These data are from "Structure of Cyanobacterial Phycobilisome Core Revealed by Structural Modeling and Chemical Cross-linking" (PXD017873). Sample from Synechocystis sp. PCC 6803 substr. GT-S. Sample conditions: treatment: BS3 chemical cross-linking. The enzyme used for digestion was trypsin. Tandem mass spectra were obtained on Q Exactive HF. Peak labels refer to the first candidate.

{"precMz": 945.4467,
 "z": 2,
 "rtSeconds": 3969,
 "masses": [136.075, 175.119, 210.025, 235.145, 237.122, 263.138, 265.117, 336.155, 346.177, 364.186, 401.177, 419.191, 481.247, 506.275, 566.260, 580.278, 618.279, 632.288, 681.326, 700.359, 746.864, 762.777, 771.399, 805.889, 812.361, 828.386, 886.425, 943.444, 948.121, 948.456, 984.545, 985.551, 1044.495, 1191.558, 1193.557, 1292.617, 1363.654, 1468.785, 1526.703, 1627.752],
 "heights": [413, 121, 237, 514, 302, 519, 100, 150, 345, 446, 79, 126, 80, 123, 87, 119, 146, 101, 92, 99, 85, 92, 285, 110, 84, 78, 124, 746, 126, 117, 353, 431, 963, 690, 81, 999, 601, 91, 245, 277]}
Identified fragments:
175.119 → y1 +R
419.191 → y3 +ED
700.359 → y6 +S[Dehydrated]VL
771.399 → y7 +A
886.425 → y8 +D
943.444 → y9 +G
1044.495 → y10 +T
1191.558 → y11 +F
1292.617 → y12 +T
1363.654 → y13 +A
1526.703 → y14 +Y
1627.752 → y15 +T
263.138 → b2 +YV
364.186 → b3 +T
401.177 → y3-H2O
346.177 → b3-H2O
580.278 → b5-H2O
681.326 → b6-H2O
828.386 → b7-H2O
235.145 → a2
237.122 → internal-TY-CO
265.117 → internal-TY
336.155 → internal-TYA
136.075 → imm Y
Best candidate: YVTYATFTGDAS[Dehydrated]VLEDR
Match confidence: 0.50
Alternatives: YVTYATFTGDASVLED[Dehydrated]R, 0.30; YVTYATFTGDASVLE[Dehydrated]DR, 0.05
Organism: Synechocystis sp. | Measured neutral mass: 1888.879 Da